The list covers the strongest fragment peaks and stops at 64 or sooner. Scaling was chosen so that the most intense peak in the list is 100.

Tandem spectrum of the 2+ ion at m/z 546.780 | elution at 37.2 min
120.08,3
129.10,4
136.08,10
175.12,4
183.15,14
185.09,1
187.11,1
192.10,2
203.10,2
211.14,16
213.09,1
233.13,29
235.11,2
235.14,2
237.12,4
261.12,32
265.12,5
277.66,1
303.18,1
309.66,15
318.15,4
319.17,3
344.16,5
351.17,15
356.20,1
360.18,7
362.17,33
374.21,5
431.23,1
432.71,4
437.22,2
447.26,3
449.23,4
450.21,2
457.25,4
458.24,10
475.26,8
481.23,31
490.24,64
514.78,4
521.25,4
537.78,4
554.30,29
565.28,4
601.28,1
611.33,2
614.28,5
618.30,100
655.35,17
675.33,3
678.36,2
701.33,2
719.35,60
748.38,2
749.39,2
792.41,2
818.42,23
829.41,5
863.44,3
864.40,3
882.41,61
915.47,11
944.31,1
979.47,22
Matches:
1) IPYTPAM(+15.99)QR 99%
Molecular formula: C48H77N13O14S; Calculated monoisotopic mass: 1091.5434 Da; Share of listed intensity explained: 91%; Bond coverage: 8 of 8; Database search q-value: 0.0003; Source protein: Heme oxygenase 1 (HMOX1, P09601); Observed mass: 1091.545 Da; Order not fixed by the main ion series: none
Peak labels: 618.30 (y(5)) | 490.24 (y(8)(2+)) | 882.41 (y(7)) | 719.35 (y(6)) | 362.17 (PYT internal) | 261.12 (PY internal) | 481.23 (y(8)-18(2+)) | 233.13 (PY-28 internal) | 554.30 (y(5)-64) | 818.42 (y(7)-64) | 979.47 (y(8)) | 655.35 (y(6)-64) | 211.14 (b(2)) | 309.66 (y(5)(2+)) | 351.17 (y(6)-18(2+)) | 183.15 (a(2)) | 915.47 (y(8)-64) | 458.24 (y(8)-64(2+)) | 136.08 (imm Y) | 475.26 (b(4)) | 360.18 (y(6)(2+)) | 265.12 (YT internal) | 374.21 (b(3)) | 344.16 (PYT-18 internal) | 432.71 (y(7)-18(2+)) | 514.78 (precursor-64(2+)) | 537.78 (precursor-18(2+)) | 237.12 (YT-28 internal) | 521.25 (y(4)) | 175.12 (y(1)) | 457.25 (b(4)-18) | 447.26 (a(4)) | 864.40 (y(7)-18) | 450.21 (y(3)) | 356.20 (b(3)-18) | 303.18 (y(2)) | 277.66 (y(5)-64(2+)) | 601.28 (y(5)-17)

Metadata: The specimen is from Homo sapiens. Sample details: extract: HLA-I bound peptides (immunoprecipitation). Was there a digestion step? No, the peptides were measured without protease treatment. Note that the data were acquired on Orbitrap Fusion Lumos with HCD fragmentation.